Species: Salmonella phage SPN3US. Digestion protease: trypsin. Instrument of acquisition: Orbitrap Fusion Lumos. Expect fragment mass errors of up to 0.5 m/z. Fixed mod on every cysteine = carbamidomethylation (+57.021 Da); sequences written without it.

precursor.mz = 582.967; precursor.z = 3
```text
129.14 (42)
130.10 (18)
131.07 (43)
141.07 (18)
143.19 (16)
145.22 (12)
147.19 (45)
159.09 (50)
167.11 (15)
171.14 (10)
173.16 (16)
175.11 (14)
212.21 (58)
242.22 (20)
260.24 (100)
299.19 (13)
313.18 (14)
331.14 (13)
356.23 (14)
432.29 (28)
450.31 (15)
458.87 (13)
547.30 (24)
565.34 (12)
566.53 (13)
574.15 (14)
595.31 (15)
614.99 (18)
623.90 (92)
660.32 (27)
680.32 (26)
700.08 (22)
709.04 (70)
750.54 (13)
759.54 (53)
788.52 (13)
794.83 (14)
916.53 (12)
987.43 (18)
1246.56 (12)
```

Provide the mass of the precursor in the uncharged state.
It is 1745.879 Da, since (m/z − 1.00728) × 3 gives that value.

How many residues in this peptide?
Length: 18 residues.

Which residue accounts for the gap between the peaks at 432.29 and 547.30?
Observed difference: 115.01. Matching residue: aspartate (D). Residue mass: 115.03.

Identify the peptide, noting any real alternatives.
1. ASATGLGGTDQKIDGDLK - very strong

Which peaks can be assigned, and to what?
129.14 y1-18
131.07 a2
141.07 b2-18
147.19 y1
159.09 b2
212.21 b3-18
242.22 y2-18
260.24 y2
313.18 b4-18
331.14 b4
432.29 y4
458.87 y8^2
547.30 y5
595.31 y11^2
614.99 y12-18^2
623.90 y12^2
660.32 y6
680.32 y13^2
700.08 y14-18^2
709.04 y14^2
750.54 y15-18^2
759.54 y15^2
788.52 y7
794.83 y16^2
916.53 y8
1246.56 y12